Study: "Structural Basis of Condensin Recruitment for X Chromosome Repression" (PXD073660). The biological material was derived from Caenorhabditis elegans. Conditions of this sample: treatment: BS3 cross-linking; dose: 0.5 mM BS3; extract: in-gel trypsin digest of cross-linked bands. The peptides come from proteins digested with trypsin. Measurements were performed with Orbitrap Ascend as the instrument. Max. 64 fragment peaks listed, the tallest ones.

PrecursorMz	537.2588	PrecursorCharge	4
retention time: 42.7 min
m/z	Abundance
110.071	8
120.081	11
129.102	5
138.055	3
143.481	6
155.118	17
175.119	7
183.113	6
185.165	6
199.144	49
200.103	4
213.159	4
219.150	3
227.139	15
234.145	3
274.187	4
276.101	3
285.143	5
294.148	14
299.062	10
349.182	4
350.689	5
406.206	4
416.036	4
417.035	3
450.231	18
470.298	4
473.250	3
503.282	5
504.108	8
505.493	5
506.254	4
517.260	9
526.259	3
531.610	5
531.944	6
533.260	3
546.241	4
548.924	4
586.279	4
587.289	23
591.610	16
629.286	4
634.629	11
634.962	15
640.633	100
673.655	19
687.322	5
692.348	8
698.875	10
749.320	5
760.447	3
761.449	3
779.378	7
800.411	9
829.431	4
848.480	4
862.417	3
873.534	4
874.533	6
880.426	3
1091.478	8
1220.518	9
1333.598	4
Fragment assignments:
110.071 → H immonium
120.081 → F immonium
175.119 → y1
199.144 → a2
227.139 → b2
285.143 → y5-H2O^2+
294.148 → y5^2+
349.182 → y3
350.689 → y6^2+
406.206 → y7-H2O^2+
450.231 → y4
505.493 → y17^4+
548.924 → y14^3+
587.289 → y5
591.610 → y15^3+
640.633 → y16^3+
673.655 → y17^3+
Candidates: {"(+26)-TVFQSRDDINDEIHTSSR": "likely, 80%", "anything else": "unlikely, 20%"}
Neutral mass: 2145.006 Da